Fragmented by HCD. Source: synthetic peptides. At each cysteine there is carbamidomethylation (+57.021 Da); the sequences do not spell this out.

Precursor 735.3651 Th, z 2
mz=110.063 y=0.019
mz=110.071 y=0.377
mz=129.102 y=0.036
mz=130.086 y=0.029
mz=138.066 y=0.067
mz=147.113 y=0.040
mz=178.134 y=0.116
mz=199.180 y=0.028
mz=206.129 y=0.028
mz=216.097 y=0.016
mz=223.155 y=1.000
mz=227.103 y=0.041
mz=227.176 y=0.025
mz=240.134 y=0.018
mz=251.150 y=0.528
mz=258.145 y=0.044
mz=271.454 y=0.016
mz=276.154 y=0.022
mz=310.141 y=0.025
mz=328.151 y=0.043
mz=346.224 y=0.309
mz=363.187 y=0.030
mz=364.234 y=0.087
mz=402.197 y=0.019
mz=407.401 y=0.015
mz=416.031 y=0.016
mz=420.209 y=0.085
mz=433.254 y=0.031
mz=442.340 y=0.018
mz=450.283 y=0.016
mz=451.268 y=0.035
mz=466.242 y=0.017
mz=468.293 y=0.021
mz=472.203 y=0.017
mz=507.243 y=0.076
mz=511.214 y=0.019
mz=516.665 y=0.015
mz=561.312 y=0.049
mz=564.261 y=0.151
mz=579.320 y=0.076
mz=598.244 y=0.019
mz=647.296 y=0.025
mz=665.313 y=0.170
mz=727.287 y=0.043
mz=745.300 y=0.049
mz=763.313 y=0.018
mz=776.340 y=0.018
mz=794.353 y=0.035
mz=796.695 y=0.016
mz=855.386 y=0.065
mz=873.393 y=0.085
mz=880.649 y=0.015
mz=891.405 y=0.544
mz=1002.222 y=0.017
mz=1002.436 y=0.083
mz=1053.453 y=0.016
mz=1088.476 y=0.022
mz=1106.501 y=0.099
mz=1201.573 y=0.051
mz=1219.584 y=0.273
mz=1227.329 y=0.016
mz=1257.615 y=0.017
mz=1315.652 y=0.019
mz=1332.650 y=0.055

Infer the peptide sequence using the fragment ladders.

The precursor at m/z 735.3651 with charge 2+ has a neutral mass of 1468.716 Da.

Series: y; read from: C-terminus; start: water plus a proton (19.018):
y1 147.113: +128.095 = K
y2 276.154: +129.041 = E
y3 363.187: +87.033 = S
y4 420.209: +57.022 = G
y5 507.243: +87.034 = S
y6 564.261: +57.018 = G
y7 665.313: +101.052 = T
y8 794.353: +129.040 = E
y9 891.405: +97.052 = P
y11 1106.501: +215.096 = maybe N + T, or Q + S; order not shown
y12 1219.584: +113.083 = L/I
y13 1332.650: +113.066 = L/I
From the last y ion up to MH+: 137.07 = H

b ladder as read from the N-terminus, with a proton (1.007) as the base:
b2 251.150: +250.143 = maybe H + L/I; order not shown
b3 364.234: +113.084 = L/I
b4 451.268: +87.034 = S
b5 579.320: +128.052 = Q

Matched peptide: HILSQPETGSGSEK. Calculated mass: 1468.716 Da. Telling L from I takes more than these masses.

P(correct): 0.99
Assignments: 147.113 y1 | 276.154 y2 | 363.187 y3 | 420.209 y4 | 507.243 y5 | 564.261 y6 | 665.313 y7 | 794.353 y8 | 891.405 y9 | 1106.501 y11 | 1219.584 y12 | 1332.650 y13 | 251.150 b2 | 364.234 b3 | 451.268 b4 | 579.320 b5 | 129.102 y1-18 | 130.086 y1-17 | 258.145 y2-18 | 402.197 y4-18 | 647.296 y7-18 | 776.340 y8-18 | 873.393 y9-18 | 1002.436 y10-17 | 1088.476 y11-18 | 1201.573 y12-18 | 1315.652 y13-17 | 346.224 b3-18 | 433.254 b4-18 | 561.312 b5-18 | 223.155 a2 | 199.180 int(IL-28) | 216.097 int(SQ) | 227.103 int(PE) | 227.176 int(IL) | 310.141 int(PET-18) | 328.151 int(PET) | 472.203 int(PETGS) | 110.071 immonium H